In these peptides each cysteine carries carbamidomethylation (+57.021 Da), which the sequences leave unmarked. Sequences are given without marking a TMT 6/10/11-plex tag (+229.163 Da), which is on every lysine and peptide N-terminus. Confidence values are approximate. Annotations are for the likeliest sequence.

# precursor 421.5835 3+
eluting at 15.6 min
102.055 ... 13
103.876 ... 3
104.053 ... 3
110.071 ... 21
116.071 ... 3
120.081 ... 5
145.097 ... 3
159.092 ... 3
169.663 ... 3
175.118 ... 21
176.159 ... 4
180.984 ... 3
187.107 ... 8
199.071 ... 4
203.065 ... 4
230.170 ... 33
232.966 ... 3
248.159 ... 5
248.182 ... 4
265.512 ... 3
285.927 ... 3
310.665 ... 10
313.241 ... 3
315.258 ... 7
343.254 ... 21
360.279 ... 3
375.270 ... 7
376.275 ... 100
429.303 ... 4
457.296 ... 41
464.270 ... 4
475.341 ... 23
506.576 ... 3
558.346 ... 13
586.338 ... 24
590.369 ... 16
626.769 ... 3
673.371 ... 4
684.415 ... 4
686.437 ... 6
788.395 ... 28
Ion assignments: 376.275 y1 | 475.341 y2 | 590.369 y3 | 343.254 b1 | 457.296 b2 | 586.338 b3 | 673.371 b4 | 788.395 b5 | 315.258 a1 | 429.303 a2 | 558.346 a3 | 203.065 internal-SD | 102.055 imm. E | 230.170 tag ion
Possible peptides:
1. LNESDVK	very strong
Molecular formula: C49[13C]8H97N11[15N]2O18
Error: +0.2 ppm
Matched intensity: 70%
Cleavages seen: 6 of 6
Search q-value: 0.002
Stretches of unproven order: none

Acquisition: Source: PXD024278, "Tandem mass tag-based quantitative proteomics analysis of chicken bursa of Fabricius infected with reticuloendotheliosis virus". Material from Gallus gallus was analysed. Sample details: strain: specific-pathogen-free chicken; material: bursa of Fabricius; fraction: 5. Peptides were generated by digestion with trypsin. Data were collected with HCD fragmentation on Q Exactive Plus.